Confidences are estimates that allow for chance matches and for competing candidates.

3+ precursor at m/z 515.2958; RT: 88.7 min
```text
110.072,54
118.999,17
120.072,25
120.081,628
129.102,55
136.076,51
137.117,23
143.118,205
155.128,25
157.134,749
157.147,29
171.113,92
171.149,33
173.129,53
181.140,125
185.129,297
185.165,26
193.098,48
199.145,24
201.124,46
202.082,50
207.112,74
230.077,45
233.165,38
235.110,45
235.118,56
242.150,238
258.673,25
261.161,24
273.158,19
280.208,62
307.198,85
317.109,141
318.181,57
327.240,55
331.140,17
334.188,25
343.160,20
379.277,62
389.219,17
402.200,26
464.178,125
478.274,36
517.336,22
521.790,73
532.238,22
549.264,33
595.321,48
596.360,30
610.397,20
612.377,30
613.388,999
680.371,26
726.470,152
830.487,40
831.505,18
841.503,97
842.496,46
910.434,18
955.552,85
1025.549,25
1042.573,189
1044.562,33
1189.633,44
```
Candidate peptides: {"ALGLFSNDIPHVVR[Label:13C(6)]": "99%"}
Modified residues: a heavy SILAC label on R14
Mass error: +2.7 ppm
Cleavages seen: 12 of 13
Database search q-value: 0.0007
Protein: WD repeat-containing protein 36 (WDR36, Q8NI36)
Location: 19-32
Organism: Homo sapiens
Measured neutral mass: 1542.866 Da
Identified fragments: Imm-H = 110.072; Imm-F = 120.081; internal-LG-CO = 143.118; a2 = 157.134; internal-LG = 171.113; internal-VV-CO = 171.149; y1 = 181.140; b2 = 185.129; internal-VV = 199.145; internal-SN = 202.082; internal-FS-CO = 207.112; internal-ND = 230.077; internal-LF-CO = 233.165; internal-FS = 235.110; internal-PH = 235.118; b3 = 242.150; y4++ = 258.673; internal-LF = 261.161; y2 = 280.208; y5++ = 307.198; internal-SND = 317.109; internal-GLF = 318.181; internal-PHV = 334.188; internal-NDI = 343.160; y3 = 379.277; internal-FSND = 464.178; y8++ = 478.274; y9++ = 521.790; y10++ = 595.321; y5-NH3 = 596.360; y5 = 613.388; y6 = 726.470; y7 = 841.503; y9-NH3 = 1025.549; y9 = 1042.573; y10 = 1189.633

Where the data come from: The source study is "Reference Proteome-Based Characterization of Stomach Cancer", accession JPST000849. Derived from Homo sapiens. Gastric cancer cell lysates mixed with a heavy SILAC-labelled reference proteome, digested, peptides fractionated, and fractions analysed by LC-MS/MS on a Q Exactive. Experimental condition: strain: SNU-1; material: cells; health: stomach cancer; fraction: fraction 7. Proteins were subjected to digestion with trypsin. The measurements used Q Exactive as the mass spectrometer and HCD for fragmentation.